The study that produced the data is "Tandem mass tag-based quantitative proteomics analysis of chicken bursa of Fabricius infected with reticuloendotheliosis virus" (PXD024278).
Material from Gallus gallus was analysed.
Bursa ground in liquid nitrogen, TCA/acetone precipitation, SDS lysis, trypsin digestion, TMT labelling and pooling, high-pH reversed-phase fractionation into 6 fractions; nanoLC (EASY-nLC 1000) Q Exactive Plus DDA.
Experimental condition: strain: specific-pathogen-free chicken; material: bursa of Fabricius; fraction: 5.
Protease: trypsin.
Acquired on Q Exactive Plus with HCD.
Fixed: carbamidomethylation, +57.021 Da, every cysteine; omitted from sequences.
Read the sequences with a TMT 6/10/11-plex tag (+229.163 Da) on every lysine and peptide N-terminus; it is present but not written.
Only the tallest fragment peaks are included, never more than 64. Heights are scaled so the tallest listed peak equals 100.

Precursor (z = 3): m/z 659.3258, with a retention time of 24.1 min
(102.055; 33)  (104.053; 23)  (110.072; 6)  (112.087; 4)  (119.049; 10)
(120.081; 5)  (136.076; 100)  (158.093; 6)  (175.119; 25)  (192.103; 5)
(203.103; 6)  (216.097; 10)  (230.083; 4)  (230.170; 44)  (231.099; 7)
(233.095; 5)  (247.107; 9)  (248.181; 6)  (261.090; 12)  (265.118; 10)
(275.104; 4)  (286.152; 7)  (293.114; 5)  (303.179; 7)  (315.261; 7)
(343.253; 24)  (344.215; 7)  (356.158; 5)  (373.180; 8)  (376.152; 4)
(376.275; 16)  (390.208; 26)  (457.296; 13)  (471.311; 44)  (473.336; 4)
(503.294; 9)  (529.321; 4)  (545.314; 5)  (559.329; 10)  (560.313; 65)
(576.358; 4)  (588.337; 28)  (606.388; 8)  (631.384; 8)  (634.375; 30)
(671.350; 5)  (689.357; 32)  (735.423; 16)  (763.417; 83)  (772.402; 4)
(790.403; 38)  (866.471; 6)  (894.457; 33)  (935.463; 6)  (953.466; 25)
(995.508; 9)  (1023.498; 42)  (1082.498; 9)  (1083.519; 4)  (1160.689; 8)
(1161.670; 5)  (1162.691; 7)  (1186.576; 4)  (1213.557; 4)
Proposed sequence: LQYEMEYTEGISQR, confident, 99%
Elemental formula: C83[13C]4H135N20[15N]O29S
Precursor mass error: -0.2 ppm
Intensity explained: 80%
Cleavages seen: 13 of 13
Source protein: Mitochondrial fission factor (MFF, A0A8V1A663)
Organism: Gallus gallus
Measured neutral mass: 1974.956 Da
Fragment annotation:
102.055,imm. E
104.053,imm. M
112.087,imm. R-NH3
136.076,imm. Y
158.093,y1-NH3
175.119,y1
203.103,internal TE-CO
216.097,internal SQ
230.170,intact tag
231.099,internal TE
233.095,internal EM-CO
247.107,internal YT-H2O
261.090,internal EM
265.118,internal YT
275.104,internal YE-H2O
286.152,y2-NH3
293.114,internal YE
303.179,y2
315.261,a1
343.253,b1
373.180,y3-NH3
390.208,y3
471.311,b2
503.294,y4
560.313,y5
634.375,b3
671.350,y6-H2O
689.357,y6
735.423,a4
763.417,b4
790.403,y7
894.457,b5
935.463,y8-H2O
953.466,y8
995.508,a6
1023.498,b6
1213.557,y10